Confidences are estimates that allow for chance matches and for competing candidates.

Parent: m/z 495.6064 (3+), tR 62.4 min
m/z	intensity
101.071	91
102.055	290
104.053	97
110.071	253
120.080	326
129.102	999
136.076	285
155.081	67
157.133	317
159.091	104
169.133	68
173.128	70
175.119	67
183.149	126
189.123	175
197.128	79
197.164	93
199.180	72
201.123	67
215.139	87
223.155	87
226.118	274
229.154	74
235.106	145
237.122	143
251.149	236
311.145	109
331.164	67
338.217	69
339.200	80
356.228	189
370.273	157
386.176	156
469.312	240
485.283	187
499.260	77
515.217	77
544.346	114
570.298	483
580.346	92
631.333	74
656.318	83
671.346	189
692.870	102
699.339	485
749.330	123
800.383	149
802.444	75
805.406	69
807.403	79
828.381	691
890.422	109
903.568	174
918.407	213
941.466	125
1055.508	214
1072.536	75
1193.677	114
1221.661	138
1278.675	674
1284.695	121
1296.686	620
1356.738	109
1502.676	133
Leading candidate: AIRNDEELNKLLG
Est. probability: 99%
Chemical formula: C63H109N19O22
Calculated monoisotopic mass: 1483.7995 Da
Mass error: -1.4 ppm
Intensity explained: 45%
Bonds covered: 6 of 12
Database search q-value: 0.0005
Observed mass: 1483.797 Da
Order taken from the database: A1-D5, K10-L11, L12-G13
Peak assignments:
101.071	91	?
102.055	290	imm E
104.053	97	?
110.071	253	?
120.080	326	?
129.102	999	?
136.076	285	?
155.081	67	?
157.133	317	a2+
159.091	104	?
169.133	68	?
173.128	70	?
175.119	67	?
183.149	126	?
189.123	175	y2+
197.128	79	?
197.164	93	?
199.180	72	?
201.123	67	?
215.139	87	?
223.155	87	?
226.118	274	?
229.154	74	?
235.106	145	?
237.122	143	?
251.149	236	?
311.145	109	?
331.164	67	?
338.217	69	?
339.200	80	?
356.228	189	int LNK
370.273	157	?
386.176	156	int RND
469.312	240	int LNKL
485.283	187	?
499.260	77	int IRND
515.217	77	int RNDE
544.346	114	y5+
570.298	483	b5+
580.346	92	?
631.333	74	?
656.318	83	?
671.346	189	a6+
692.870	102	?
699.339	485	b6+
749.330	123	?
800.383	149	a7+
802.444	75	?
805.406	69	?
807.403	79	?
828.381	691	b7+
890.422	109	?
903.568	174	?
918.407	213	?
941.466	125	b8+
1055.508	214	b9+
1072.536	75	?
1193.677	114	?
1221.661	138	?
1278.675	674	b11-H2O+
1284.695	121	?
1296.686	620	b11+
1356.738	109	?
1502.676	133	?

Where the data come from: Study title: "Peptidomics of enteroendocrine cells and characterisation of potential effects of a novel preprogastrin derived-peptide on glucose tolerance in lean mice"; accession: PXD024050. Biological source: Mus musculus. Peptidomics of mouse enteroendocrine cells (FACS-purified NeuroD1/YFP-positive cells), gastrointestinal tissue and primary intestinal culture supernatants to identify novel gut-derived peptides. Designs include regional comparison along the gut, basal versus forskolin/IBMX/glucose-stimulated secretion, and lean versus high fat diet-fed mice. Selected candidate peptides were then tested in vivo for effects on glucose tolerance. Enzyme field: none; sample not digested. Acquisition was done on Q Exactive.